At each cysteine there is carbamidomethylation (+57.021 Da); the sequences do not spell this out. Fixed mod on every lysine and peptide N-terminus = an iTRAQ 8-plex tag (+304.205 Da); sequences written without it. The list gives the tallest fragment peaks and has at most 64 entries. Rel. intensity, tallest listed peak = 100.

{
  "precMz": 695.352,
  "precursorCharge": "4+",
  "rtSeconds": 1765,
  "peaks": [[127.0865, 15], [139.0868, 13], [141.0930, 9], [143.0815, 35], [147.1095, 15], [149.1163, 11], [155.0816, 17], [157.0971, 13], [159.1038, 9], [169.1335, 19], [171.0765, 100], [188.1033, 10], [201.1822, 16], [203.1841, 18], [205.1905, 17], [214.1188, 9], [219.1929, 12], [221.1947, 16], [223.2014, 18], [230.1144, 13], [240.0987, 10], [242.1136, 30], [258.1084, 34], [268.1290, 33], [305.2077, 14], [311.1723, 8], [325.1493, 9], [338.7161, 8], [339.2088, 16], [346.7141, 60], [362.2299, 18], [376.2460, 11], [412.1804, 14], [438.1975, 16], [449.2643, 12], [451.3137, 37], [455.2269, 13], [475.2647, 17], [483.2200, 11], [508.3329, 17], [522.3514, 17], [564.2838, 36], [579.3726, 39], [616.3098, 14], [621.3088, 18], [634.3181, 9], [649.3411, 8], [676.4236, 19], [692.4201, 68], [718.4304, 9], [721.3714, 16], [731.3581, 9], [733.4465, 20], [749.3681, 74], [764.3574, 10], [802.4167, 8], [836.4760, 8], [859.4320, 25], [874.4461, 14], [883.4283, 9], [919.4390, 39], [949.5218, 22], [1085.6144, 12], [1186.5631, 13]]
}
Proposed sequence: GSDGQP(ox)GPP(ox)GPP(ox)GTAGFP(ox)GSP(ox)GAK [65%]
Assigned peaks: b5 = 749.3681; y4 = 692.4201; y4++ = 346.7141; y3 = 579.3726; b7 = 919.4390; y1 = 451.3137; b3 = 564.2838; internal P(ox)GS = 258.1084; internal P(ox)GP = 268.1290; internal P(ox)GA = 242.1136; y7 = 949.5218; b1 = 362.2299; b4 = 621.3088; y7++ = 475.2647; y2 = 522.3514; internal P(ox)GPP(ox)G = 438.1975; a5 = 721.3714; internal GTA = 230.1144; b10 = 1186.5631; b2 = 449.2643; internal P(ox)GS-H2O = 240.0987; internal GPP(ox)G = 325.1493; b5-H2O = 731.3581; y6 = 836.4760

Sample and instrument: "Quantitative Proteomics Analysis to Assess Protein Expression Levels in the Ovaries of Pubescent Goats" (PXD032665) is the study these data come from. The material is from Capra hircus. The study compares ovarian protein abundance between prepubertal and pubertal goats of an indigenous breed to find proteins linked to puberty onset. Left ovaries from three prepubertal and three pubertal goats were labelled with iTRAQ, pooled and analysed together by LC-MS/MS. Conditions of this sample: strain: Anhui white goat; material: ovary; itraq mix: prepubertal and pubertal ovaries. Enzyme: trypsin. Which instrument? Q Exactive HF.